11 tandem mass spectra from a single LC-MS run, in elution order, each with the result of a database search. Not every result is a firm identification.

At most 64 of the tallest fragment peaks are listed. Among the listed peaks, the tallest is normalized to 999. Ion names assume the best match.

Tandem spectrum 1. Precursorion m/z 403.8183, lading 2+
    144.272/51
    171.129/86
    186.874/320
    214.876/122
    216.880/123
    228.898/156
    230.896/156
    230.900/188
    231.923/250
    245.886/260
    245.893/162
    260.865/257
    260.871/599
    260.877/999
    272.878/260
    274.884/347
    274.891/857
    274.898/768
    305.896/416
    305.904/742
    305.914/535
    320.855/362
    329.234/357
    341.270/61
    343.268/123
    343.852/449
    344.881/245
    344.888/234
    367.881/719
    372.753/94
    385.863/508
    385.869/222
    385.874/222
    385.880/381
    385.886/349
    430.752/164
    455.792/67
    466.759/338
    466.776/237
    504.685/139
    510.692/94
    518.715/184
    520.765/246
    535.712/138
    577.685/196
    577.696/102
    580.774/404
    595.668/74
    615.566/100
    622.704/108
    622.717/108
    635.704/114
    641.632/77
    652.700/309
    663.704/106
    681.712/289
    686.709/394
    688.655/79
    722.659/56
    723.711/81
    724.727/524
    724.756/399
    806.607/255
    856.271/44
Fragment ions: none made
Peptide call: unassigned
Precursor neutral mass: 805.622 Da

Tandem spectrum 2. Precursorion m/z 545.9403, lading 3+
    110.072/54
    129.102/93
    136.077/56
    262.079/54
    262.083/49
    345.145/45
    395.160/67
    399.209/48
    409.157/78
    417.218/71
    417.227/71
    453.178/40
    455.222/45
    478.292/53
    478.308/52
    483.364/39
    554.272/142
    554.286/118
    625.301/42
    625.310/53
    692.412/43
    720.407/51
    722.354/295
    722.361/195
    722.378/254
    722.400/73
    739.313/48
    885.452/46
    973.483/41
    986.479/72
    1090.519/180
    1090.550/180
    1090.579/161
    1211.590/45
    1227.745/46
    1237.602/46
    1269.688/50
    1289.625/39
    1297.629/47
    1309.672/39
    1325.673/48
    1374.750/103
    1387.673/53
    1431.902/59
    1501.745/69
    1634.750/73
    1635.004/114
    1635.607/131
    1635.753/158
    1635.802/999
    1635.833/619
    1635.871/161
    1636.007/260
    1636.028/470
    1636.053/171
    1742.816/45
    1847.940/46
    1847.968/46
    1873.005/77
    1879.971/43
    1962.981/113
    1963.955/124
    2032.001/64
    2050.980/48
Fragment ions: 417.22 = y3 +QNR; 554.29 = y4 +H; 625.31 = y5 +A; 722.36 = y6 +P; 986.48 = y8 +TY; 1374.75 = y11 +FIK; 262.08 = b2 +M(+15.99)N; 409.16 = b3 +F; 399.21 = y3-H2O; 722.35 = b12-H2O++; 1635.80 = precursor; 110.07 = Imm-H; 136.08 = Imm-Y
Peptide call: M(+15.99)NFIKTYPAHQNR
How sure: high
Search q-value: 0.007
Precursor neutral mass: 1634.799 Da

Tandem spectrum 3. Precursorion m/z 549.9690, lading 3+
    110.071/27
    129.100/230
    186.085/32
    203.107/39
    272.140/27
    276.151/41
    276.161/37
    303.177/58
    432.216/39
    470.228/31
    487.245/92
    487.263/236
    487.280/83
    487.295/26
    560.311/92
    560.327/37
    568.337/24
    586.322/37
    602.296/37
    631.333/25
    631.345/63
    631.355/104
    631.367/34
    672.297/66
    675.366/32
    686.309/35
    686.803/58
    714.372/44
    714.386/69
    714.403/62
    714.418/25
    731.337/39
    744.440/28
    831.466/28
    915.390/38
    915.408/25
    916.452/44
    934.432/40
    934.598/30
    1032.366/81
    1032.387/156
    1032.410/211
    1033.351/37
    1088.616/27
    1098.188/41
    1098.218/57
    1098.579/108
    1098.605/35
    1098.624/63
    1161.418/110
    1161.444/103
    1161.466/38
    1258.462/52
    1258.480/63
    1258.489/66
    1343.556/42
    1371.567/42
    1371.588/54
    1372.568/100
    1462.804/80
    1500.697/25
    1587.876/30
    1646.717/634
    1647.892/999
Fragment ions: 303.18 = y2 +QR; 432.22 = y3 +E; 560.31 = y4 +K; 631.36 = y5 +A; 744.44 = y6 +L; 831.47 = y7 +S; 675.37 = y11++; 1462.80 = y12 +L; 186.09 = b2 +AN; 1647.89 = precursor
Peptide call: ANLQRAYSLAKEQR
How sure: high
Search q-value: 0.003
Precursor neutral mass: 1646.885 Da

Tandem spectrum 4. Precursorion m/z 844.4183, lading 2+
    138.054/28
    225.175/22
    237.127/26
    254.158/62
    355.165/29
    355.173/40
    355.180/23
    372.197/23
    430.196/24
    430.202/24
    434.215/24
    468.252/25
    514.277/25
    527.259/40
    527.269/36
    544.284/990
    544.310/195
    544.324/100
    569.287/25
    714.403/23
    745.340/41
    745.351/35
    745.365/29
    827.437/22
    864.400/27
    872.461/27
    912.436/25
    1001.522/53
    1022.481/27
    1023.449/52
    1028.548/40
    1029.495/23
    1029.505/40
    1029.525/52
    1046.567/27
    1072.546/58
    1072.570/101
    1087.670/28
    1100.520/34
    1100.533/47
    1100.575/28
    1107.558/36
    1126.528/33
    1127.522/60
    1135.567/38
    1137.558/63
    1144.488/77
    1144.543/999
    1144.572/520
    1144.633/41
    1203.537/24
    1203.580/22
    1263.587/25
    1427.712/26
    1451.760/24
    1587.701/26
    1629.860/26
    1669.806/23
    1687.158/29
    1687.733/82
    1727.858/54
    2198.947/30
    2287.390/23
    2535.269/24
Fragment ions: 544.28 = y5; 1203.54 = y10; 372.20 = b3 +NTR; 714.40 = b6 +ITQ; 1029.51 = b8 +WE; 1144.54 = b9 +D; 430.20 = y4-NH3; 527.26 = y5-NH3; 355.17 = b3-NH3; 468.25 = b4-NH3; 1126.53 = b9-H2O; 1127.52 = b9-NH3; 1001.52 = a8
Peptide call: NTRITQWEDPRSQG
How sure: high
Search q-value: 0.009
Precursor neutral mass: 1686.822 Da

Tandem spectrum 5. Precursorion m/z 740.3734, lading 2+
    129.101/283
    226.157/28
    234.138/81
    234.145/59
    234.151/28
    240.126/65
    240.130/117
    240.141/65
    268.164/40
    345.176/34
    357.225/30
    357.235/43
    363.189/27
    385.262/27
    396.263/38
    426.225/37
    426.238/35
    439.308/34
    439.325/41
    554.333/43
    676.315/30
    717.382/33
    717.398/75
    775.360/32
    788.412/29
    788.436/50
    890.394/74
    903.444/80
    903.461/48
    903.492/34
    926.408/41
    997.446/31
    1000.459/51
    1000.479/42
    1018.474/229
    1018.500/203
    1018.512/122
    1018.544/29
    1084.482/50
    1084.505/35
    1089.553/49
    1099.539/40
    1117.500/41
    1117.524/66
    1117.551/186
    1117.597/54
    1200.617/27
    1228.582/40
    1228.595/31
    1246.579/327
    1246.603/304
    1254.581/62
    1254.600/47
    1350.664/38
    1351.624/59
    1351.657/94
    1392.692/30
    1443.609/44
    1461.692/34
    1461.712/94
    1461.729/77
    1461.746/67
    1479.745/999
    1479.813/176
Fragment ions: 234.15 = y2 +KS; 363.19 = y3 +E; 926.41 = y8; 997.45 = y9 +A; 1084.48 = y10 +S; 1254.58 = y12 +GL; 1351.62 = y13 +P; 676.32 = y13++; 226.16 = b2 +KP; 396.26 = b4 +GL; 554.33 = b6 +SA; 717.40 = b7 +Y; 788.44 = b8 +A; 903.46 = b9 +D; 1018.47 = b10 +D; 1117.55 = b11 +V; 1246.60 = b12 +E; 345.18 = y3-H2O; 1000.48 = b10-H2O; 1099.54 = b11-H2O; 1228.58 = b12-H2O; 1089.55 = a11; 1479.75 = precursor; 268.16 = int. PGL; 426.24 = int. PGLSA
Peptide call: KPGLSAYADDVEKS
How sure: very high
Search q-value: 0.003
Precursor neutral mass: 1478.732 Da

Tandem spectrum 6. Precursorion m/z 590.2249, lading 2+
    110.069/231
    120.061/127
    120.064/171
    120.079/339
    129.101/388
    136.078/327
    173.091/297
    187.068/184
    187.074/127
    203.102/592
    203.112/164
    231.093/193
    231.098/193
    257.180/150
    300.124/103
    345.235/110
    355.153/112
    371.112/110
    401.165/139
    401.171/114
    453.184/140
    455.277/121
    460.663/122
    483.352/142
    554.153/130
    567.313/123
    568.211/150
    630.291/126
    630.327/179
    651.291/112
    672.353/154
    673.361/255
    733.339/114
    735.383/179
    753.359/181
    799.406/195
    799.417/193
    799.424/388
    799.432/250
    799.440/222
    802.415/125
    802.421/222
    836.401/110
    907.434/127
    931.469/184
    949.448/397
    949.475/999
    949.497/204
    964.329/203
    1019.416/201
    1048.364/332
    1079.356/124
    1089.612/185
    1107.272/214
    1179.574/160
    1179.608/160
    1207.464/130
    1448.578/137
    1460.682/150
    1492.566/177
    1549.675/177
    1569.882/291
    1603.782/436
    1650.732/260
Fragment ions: none made
Peptide call: no reliable match
Precursor neutral mass: 1178.435 Da

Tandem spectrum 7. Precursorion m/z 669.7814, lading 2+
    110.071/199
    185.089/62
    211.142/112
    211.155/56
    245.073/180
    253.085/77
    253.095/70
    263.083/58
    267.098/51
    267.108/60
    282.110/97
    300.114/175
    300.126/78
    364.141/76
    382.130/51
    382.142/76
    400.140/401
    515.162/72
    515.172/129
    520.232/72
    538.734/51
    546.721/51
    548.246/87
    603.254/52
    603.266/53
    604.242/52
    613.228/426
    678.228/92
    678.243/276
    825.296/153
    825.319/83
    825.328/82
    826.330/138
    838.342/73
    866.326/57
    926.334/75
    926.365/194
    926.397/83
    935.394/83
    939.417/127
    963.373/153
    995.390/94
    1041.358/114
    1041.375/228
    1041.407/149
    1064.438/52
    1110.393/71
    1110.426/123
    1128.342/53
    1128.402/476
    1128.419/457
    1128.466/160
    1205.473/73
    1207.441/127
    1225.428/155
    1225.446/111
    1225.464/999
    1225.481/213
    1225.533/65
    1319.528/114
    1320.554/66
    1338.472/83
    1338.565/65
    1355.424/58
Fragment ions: 263.08 = y2 +ED; 400.14 = y3 +H; 515.17 = y4 +D; 678.24 = y5 +Y; 825.30 = y6 +F; 926.37 = y7 +T; 1041.38 = y8 +D; 1128.42 = y9 +S; 1225.46 = y10 +P; 613.23 = y10++; 211.14 = b2 +IP; 939.42 = b8; 538.73 = b9++ +H; 603.25 = b10++ +E; 245.07 = y2-H2O; 382.13 = y3-H2O; 1110.39 = y9-H2O; 1207.44 = y10-H2O; 604.24 = y10-H2O++; 185.09 = int. PS; 267.11 = int. HE; 110.07 = Imm-H
Peptide call: IPSDTFYDHED
How sure: very high
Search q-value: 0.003
Precursor neutral mass: 1337.548 Da

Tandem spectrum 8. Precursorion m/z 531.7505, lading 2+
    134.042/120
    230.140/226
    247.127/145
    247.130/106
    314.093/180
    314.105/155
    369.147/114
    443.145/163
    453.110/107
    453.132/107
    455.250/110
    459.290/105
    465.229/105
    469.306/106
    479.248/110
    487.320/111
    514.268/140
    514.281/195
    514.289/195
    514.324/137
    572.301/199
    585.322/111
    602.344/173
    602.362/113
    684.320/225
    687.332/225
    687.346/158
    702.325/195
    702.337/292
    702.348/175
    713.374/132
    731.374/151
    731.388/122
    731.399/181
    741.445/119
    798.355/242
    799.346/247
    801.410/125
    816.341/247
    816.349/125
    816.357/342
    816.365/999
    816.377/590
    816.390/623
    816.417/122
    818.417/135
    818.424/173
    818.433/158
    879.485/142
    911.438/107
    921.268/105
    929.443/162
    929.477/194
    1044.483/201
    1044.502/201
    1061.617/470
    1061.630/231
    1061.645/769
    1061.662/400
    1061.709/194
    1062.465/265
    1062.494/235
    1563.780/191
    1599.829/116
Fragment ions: 134.04 = y1 +D; 247.13 = y2 +L; 602.34 = y5 +KLN; 731.39 = y6 +E; 818.42 = y7 +S; 702.33 = b6; 816.38 = b7 +N; 929.44 = b8 +L; 465.23 = b8++; 585.32 = y5-NH3; 713.37 = y6-H2O; 801.41 = y7-NH3; 314.09 = b3-H2O; 443.15 = b4-H2O; 684.32 = b6-H2O; 798.36 = b7-H2O; 799.35 = b7-NH3; 911.44 = b8-H2O; 1062.49 = precursor
Peptide call: (+42.01)-SDSEKLNLD
How sure: very high
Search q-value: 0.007
Precursor neutral mass: 1061.486 Da

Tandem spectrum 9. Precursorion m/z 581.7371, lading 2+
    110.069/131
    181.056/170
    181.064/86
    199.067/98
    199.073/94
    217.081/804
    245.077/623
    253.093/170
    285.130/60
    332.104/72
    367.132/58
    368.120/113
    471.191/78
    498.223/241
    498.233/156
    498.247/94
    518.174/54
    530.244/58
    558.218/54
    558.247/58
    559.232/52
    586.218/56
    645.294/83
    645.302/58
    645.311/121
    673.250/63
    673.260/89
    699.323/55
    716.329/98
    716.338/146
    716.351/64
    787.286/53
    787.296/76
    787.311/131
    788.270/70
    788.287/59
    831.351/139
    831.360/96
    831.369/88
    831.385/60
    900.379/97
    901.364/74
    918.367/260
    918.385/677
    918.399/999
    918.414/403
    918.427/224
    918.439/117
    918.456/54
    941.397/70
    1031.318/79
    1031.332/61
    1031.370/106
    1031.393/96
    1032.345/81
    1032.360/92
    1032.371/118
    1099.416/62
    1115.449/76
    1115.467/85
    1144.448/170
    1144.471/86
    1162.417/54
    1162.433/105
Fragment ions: 498.23 = y4; 645.30 = y5 +F; 716.34 = y6 +A; 831.36 = y7 +D; 918.40 = y8 +S; 245.08 = b2 +DE; 332.10 = b3 +S; 518.17 = b5 +DA; 1031.37 = b9; 900.38 = y8-H2O; 901.36 = y8-NH3; 217.08 = a2; 110.07 = Imm-H
Peptide call: DESDAFHDNL
How sure: very high
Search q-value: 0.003
Precursor neutral mass: 1161.460 Da

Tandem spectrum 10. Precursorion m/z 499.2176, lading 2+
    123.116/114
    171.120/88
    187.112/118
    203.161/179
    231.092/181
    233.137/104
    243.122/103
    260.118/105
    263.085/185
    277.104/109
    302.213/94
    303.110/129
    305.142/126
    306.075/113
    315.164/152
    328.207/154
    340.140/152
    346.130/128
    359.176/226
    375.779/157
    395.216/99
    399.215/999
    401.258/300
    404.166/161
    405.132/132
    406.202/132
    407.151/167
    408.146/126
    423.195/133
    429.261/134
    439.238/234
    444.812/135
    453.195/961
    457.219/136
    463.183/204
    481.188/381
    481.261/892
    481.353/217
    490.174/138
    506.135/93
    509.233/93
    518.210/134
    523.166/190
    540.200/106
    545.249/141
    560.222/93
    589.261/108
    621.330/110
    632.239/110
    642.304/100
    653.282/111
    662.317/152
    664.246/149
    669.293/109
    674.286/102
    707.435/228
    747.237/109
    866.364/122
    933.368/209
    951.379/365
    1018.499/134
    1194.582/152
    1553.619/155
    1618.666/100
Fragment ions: none made
Peptide call: none found
Precursor neutral mass: 996.421 Da

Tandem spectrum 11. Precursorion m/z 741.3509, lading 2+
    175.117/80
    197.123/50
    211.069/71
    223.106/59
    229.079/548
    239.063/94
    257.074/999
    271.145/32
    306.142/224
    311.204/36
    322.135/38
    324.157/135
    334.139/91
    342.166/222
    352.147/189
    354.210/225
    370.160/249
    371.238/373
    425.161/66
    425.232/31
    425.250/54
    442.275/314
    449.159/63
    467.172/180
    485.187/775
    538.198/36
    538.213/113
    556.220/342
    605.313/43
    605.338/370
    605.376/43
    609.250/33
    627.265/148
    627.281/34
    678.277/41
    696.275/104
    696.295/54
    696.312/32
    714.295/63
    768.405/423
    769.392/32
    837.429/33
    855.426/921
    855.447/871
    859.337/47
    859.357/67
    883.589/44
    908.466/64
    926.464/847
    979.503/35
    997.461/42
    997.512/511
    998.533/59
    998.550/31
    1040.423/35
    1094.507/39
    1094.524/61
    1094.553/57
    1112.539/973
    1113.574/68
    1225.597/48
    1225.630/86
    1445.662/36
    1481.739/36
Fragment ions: none made
Peptide call: no peptide assigned
Precursor neutral mass: 1480.687 Da

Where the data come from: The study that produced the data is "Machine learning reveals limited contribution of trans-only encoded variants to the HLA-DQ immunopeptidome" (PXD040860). Derived from Homo sapiens. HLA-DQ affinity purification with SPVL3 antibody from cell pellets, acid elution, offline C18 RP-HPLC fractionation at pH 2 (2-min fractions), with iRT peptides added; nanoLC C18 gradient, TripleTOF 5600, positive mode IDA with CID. Experimental condition: run type: fraction series; strain: IHW09084; material: HLA-homozygous B lymphoblastoid cells; medium: RPMI with 15% fetal bovine serum and sodium pyruvate; extract: HLA-DQ-bound peptides (SPVL3 antibody affinity eluate); fraction: RP-HPLC fraction 18. The peptides were analyzed without enzymatic digestion. Run on TripleTOF 5600.